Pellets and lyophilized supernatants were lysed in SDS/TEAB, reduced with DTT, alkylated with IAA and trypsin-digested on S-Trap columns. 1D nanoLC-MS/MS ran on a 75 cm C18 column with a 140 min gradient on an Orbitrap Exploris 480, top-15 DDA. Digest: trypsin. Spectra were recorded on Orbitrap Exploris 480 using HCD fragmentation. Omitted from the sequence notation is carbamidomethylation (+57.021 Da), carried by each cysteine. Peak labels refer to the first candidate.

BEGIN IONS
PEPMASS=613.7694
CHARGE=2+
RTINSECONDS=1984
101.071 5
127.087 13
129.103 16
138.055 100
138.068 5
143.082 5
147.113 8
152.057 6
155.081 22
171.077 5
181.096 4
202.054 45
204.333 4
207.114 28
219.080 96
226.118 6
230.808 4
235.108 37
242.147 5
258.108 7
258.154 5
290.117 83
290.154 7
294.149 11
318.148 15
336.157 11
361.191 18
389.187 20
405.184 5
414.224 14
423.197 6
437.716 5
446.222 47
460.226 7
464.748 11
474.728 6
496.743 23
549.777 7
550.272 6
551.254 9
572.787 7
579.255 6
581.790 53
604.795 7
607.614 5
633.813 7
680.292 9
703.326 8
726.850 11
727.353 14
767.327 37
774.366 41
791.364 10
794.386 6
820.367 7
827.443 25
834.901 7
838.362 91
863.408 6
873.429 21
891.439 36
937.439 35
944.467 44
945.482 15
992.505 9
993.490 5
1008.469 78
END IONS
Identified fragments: 147.11 [y1] | 294.15 [y2] | 423.20 [y3] | 551.25 [y4] | 680.29 [y5] | 767.33 [y6] | 838.36 [y7] | 937.44 [y8] | 1008.47 [y9] | 219.08 [b2] | 290.12 [b3] | 389.19 [b4] | 460.23 [b5] | 129.10 [y1-H2O] | 405.18 [y3-H2O] | 703.33 [y6-CH4SO] | 774.37 [y7-CH4SO] | 873.43 [y8-CH4SO] | 944.47 [y9-CH4SO] | 155.08 [b2-CH4SO] | 226.12 [b3-CH4SO] | 361.19 [a4] | 318.15 [int(M(ox)AV)] | 101.07 [immonium Q]
Top hit: AM(ox)AVASEQEM(ox)K, probability 0.90
PTMs: oxidation on M2 and oxidation on M10 | Theoretical neutral mass: 1225.5319 Da | Share of listed intensity explained: 52% | Bond coverage: 9 of 10 | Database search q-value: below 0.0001 | Neutral mass: 1225.524 Da
Probably co-isolated: SFTPSKQEM(ox)R [z=2] - 235.11 [b2] | 336.16 [b3] | 579.26 [y4] | 794.39 [y6] | 891.44 [y7]